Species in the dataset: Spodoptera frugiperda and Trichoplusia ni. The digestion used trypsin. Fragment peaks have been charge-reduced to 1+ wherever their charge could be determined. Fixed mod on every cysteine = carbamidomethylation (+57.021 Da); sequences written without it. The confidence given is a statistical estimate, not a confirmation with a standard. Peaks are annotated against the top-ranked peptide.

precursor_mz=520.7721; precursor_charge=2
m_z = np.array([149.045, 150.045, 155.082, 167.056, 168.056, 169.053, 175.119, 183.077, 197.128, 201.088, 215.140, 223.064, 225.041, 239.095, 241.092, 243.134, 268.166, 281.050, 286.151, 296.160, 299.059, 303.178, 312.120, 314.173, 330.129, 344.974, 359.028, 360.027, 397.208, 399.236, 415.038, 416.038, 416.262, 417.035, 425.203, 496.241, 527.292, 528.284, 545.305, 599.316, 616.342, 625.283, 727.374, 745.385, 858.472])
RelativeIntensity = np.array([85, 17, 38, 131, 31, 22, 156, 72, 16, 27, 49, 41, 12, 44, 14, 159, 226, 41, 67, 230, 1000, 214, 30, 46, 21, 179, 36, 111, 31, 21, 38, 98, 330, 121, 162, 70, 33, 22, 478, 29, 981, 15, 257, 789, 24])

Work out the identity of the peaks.
175.119	y1 +R
303.178	y2 +Q
416.262	y3 +I
545.305	y4 +E
616.342	y5 +A
745.385	y6 +E
858.472	y7 +I
183.077	b2 +[Gln->pyro-Glu]-QA
296.160	b3 +I
425.203	b4 +E
496.241	b5 +A
625.283	b6 +E
286.151	y2-NH3
399.236	y3-NH3
527.292	y4-H2O
528.284	y4-NH3
599.316	y5-NH3
727.374	y6-H2O
155.082	a2
268.166	a3
397.208	a4
201.088	EA internal
215.140	IE-CO internal
243.134	IE internal
312.120	EAE-H2O internal
314.173	AIE internal
330.129	EAE internal

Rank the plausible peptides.
[Gln->pyro-Glu]-QAIEAEIQR, very strong

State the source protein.
vesicle-fusing ATPase (LOC118265900, A0A2H1V392, Spodoptera frugiperda), residues 700 to 708; number of other genes with the same peptide: 1.